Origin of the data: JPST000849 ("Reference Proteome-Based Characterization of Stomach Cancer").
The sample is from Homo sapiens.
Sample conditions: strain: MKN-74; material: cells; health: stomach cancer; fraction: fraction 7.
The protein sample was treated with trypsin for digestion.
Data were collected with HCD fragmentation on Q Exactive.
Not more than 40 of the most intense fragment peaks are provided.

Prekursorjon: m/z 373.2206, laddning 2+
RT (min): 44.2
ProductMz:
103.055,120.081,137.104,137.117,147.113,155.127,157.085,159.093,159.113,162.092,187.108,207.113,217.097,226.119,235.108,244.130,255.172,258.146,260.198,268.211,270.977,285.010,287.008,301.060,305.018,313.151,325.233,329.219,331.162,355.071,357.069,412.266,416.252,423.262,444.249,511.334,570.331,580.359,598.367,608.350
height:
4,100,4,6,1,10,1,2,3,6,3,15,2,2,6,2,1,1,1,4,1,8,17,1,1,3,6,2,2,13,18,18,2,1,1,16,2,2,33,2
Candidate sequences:
- FSVSGLK(+8.01) (prob. 0.99)
Chemical formula: C28[13C]6H56N6[15N]2O10
Precursor error: +0.7 ppm
Intensity explained: 71%
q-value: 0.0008
Ion assignments: {"imm F": 120.081, "y1-18": 137.117, "y1": 155.127, "internal-SV-28": 159.113, "internal-SV": 187.108, "a2": 207.113, "b2-18": 217.097, "internal-VSG-18": 226.119, "b2": 235.108, "internal-VSG": 244.130, "internal-SGL": 258.146, "y2": 268.211, "y3": 325.233, "internal-SVSG": 331.162, "y4": 412.266, "y5": 511.334, "y6-18": 580.359, "y6": 598.367}